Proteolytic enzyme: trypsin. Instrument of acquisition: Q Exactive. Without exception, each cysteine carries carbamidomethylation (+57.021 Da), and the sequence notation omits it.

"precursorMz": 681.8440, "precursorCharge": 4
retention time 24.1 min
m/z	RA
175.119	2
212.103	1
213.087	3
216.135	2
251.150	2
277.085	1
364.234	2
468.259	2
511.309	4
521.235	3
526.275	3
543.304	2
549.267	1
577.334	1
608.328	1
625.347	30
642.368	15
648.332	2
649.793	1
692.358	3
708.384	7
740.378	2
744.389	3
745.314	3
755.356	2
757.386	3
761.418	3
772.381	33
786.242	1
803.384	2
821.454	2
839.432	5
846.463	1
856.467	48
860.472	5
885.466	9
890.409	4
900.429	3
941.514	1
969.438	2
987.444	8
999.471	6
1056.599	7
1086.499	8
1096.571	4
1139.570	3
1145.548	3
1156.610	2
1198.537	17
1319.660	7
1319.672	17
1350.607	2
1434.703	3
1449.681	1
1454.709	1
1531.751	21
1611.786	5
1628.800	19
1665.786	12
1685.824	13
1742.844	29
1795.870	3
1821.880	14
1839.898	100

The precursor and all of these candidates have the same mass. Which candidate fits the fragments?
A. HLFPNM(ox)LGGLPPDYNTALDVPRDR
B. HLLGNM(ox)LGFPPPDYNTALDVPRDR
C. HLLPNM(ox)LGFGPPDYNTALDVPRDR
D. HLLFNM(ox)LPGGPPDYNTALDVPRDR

D
Matched ions (b and y): 12 for A, 13 for B, 15 for C and 19 for D.

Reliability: firm, 99%
Assigned peaks:
| m/z | ion |
|---|---|
| 1839.898 | y17+ |
| 772.381 | b6+ |
| 625.347 | b5+ |
| 1742.844 | y16+ |
| 1531.751 | y13+ |
| 1628.800 | y14+ |
| 1319.672 | y11+ |
| 642.368 | y5+ |
| 1821.880 | y17-H2O+ |
| 1685.824 | y15+ |
| 1665.786 | b15-NH3+ |
| 885.466 | b7+ |
| 708.384 | b6-CH4SO+ |
| 1611.786 | y14-NH3+ |
| 1096.571 | b10+ |
| 511.309 | b4+ |
| 1434.703 | y12+ |
| 521.235 | internal PGGPPD |
| 213.087 | internal PD |
| 744.389 | a6+ |
| 526.275 | y4-NH3+ |
| 1139.570 | y10-NH3+ |
| 468.259 | internal DVPR |
| 1156.610 | y10+ |
| 364.234 | b3+ |
| 543.304 | y4+ |
| 755.356 | b6-NH3+ |
| 175.119 | y1+ |
| 251.150 | b2+ |
| 212.103 | internal PGG |
| 941.514 | y8+ |